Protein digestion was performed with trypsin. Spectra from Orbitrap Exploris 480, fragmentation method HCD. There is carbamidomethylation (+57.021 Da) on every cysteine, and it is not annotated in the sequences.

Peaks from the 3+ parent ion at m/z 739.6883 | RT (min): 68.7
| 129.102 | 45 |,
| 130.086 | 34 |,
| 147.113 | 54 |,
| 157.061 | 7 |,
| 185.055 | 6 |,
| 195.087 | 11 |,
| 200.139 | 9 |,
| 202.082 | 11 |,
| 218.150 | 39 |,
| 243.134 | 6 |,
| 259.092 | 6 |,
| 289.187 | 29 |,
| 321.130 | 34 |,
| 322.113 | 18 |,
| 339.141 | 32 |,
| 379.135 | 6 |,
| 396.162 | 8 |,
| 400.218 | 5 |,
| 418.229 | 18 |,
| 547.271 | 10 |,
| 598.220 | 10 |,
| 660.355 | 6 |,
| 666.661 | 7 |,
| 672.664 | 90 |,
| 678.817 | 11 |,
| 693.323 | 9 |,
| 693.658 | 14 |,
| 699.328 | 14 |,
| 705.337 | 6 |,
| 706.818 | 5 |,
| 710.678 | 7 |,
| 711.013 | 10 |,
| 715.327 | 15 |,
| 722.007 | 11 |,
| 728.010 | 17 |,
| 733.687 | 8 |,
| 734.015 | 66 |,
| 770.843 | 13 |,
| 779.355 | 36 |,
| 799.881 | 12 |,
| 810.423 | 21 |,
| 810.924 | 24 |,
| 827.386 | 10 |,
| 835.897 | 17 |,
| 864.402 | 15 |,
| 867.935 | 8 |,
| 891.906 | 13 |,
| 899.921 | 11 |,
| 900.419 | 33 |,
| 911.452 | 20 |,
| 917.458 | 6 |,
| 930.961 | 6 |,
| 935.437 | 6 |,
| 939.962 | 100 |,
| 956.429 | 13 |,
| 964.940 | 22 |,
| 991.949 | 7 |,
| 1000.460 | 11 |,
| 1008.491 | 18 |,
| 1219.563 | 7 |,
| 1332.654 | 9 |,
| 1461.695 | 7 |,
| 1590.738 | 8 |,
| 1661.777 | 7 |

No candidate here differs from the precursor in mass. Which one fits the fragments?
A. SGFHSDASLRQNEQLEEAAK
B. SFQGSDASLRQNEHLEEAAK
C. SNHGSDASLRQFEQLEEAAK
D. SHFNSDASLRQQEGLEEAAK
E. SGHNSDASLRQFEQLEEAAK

Option: C; peptide: SNHGSDASLRQFEQLEEAAK.

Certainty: 99%
Peak labels: y(1) at 147.113; y(2) at 218.150; y(3) at 289.187; y(4) at 418.229; y(5) at 547.271; y(6) at 660.355; y(8) at 917.458; y(14)^2 at 810.423; y(15)^2 at 867.935; y(16)^2 at 911.452; y(17)^2 at 939.962; y(18)^2 at 1008.491; y(18)^3 at 672.664; y(19)^3 at 710.678; b(2) at 202.082; b(3) at 339.141; b(4) at 396.162; b(6) at 598.220; b(13)^2 at 715.327; b(14)^2 at 779.355; b(15)^2 at 835.897; b(16)^2 at 900.419; b(17)^2 at 964.940; b(18)^2 at 1000.460; y(1)-H2O at 129.102; y(1)-NH3 at 130.086; y(2)-H2O at 200.139; y(4)-H2O at 400.218; y(17)-H2O^2 at 930.961; b(2)-NH3 at 185.055; b(3)-H2O at 321.130; b(3)-NH3 at 322.113; b(4)-NH3 at 379.135; b(13)-NH3^2 at 706.818; b(14)-NH3^2 at 770.843; b(15)-NH3^2 at 827.386; b(16)-NH3^2 at 891.906; b(17)-NH3^2 at 956.429; b(18)-NH3^2 at 991.949; prec-H2O^3 at 733.687; prec-NH3^3 at 734.015; internal HG at 195.087; internal LE at 243.134; internal EE at 259.092; y(19)^3+i at 711.013; y(14)^2+i at 810.924